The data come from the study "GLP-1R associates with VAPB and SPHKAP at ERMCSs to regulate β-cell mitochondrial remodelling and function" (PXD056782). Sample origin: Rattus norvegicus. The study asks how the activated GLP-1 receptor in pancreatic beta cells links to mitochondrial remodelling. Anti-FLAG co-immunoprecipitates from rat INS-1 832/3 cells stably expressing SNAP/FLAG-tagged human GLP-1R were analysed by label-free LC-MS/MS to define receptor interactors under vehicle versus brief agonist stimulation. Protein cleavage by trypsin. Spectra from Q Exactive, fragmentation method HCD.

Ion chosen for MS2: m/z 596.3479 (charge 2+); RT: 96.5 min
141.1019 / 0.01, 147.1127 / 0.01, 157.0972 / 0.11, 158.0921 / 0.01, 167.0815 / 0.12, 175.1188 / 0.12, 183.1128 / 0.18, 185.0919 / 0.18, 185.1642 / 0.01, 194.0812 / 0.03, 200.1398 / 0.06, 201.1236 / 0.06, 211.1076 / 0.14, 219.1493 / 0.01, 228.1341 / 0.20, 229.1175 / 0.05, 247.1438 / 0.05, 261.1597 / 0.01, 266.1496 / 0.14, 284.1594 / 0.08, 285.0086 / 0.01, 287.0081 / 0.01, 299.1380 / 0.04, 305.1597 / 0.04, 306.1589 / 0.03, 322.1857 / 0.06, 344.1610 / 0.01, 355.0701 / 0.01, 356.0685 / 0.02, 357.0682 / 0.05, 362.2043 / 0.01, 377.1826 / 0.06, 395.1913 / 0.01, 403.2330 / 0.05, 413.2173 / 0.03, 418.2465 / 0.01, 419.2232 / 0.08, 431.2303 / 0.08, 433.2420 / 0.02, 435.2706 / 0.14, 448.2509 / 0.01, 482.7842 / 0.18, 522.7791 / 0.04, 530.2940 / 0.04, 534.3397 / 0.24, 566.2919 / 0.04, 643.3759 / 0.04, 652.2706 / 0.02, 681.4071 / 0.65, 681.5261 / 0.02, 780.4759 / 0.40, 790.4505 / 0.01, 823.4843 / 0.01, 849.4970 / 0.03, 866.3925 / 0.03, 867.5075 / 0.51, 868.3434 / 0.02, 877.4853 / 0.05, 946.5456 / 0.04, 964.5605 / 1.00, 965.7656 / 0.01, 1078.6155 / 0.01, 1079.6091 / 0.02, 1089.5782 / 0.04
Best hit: LNPSVFVIFR
Match probability: 0.99
Modifications: none
Elemental formula: C58H90N14O13
Theoretical neutral mass: 1190.6812 Da
Mass error: +0.1 ppm
Intensity explained: 81%
Bond coverage: 8 of 9
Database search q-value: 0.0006
Protein match: Zinc finger CCCH-type antiviral protein 1 (Zc3hav1, F7F0B1)
Annotation: 157.0972 = internal PS-CO, 158.0921 = y1-NH3, 167.0815 = internal PS-H2O, 175.1188 = y1, 185.0919 = internal PS, 200.1398 = a2, 211.1076 = b2-NH3, 219.1493 = internal VF-CO, 228.1341 = b2, 247.1438 = internal VF, 261.1597 = internal IF, 266.1496 = internal PSV-H2O, 284.1594 = internal PSV, 305.1597 = y2-NH3, 322.1857 = y2, 395.1913 = b4-NH3, 418.2465 = y3-NH3, 431.2303 = internal PSVF, 433.2420 = internal SVFV, 435.2706 = y3, 482.7842 = y8^2, 530.2940 = internal PSVFV, 534.3397 = y4, 643.3759 = internal PSVFVI, 681.4071 = y5, 780.4759 = y6, 849.4970 = y7-H2O, 867.5075 = y7, 946.5456 = y8-H2O, 964.5605 = y8